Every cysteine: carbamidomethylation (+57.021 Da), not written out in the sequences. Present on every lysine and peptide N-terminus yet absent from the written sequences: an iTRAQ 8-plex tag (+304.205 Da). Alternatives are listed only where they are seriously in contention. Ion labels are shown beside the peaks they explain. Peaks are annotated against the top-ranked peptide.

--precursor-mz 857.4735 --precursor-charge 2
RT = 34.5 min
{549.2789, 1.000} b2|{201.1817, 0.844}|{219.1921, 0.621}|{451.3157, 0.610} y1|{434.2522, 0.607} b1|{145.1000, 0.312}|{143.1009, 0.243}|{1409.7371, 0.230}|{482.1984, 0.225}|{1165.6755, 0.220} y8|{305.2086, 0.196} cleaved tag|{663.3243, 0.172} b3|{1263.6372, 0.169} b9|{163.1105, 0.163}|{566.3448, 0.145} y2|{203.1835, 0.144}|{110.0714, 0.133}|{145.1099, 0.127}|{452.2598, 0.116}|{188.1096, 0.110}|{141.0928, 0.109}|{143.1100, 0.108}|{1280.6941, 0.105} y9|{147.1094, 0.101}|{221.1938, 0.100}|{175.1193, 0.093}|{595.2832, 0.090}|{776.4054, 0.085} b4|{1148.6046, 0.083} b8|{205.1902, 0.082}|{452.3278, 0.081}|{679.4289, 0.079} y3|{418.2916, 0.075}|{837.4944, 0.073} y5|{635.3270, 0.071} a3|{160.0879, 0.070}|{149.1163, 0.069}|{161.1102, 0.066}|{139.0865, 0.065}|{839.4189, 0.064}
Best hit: EN[Deamidated]NLTSALDK - 99%
Mods: deamidation on N2 | Theoretical neutral mass: 1712.9406 Da | Bond coverage: 8 of 9 | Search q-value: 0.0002 | From protein: Putative obg-like ATPase 1 isoform X5 (C7M84_013801, A0A423SV48) | Protein positions: 202-211 | Precursor neutral mass: 1712.932 Da

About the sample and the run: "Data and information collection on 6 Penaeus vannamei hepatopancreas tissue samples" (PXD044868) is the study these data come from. This sample is of Penaeus vannamei origin. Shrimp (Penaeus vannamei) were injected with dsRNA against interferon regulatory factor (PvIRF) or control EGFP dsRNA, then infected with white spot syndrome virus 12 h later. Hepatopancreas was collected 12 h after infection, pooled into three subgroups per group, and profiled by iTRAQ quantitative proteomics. Sample details: material: hepatopancreas; treatment: white spot syndrome virus infection; time: 12 h post infection. The enzyme used for digestion was trypsin. For these measurements the instrument was Q Exactive HF.